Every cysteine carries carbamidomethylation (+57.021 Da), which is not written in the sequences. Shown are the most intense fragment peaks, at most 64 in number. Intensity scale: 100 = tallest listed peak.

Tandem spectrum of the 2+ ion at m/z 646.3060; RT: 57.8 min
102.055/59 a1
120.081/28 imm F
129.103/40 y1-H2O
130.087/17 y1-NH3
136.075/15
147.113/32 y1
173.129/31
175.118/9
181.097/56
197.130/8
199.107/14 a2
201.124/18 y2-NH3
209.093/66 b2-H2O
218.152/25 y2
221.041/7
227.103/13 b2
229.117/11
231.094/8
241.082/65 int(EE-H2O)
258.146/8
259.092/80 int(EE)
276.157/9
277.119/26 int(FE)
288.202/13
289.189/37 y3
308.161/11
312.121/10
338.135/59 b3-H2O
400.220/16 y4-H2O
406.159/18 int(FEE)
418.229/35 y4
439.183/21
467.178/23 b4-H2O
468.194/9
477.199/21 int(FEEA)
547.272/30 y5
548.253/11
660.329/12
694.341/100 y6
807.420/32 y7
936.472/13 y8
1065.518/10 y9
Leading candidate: EPEEIFEEAAK [99%]
Monoisotopic mass: 1290.5980 Da; Error: -0.4 ppm; Bond coverage: 9 of 10; Protein's organism: Streptococcus pneumoniae; Precursor neutral mass: 1290.597 Da

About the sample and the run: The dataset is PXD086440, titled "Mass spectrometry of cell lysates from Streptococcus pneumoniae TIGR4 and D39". The study covers Streptococcus pneumoniae TIGR4 and Streptococcus pneumoniae D39. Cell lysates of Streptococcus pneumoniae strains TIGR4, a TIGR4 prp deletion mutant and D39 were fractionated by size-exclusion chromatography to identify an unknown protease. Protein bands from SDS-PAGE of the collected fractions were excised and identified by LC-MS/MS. Conditions of this sample: strain: TIGR4; genotype: wild type; material: cell lysate; extract: size-exclusion fractions 4-5, >10 kDa, SDS-PAGE band. The proteins had been digested by trypsin. MS used: Q Exactive HF.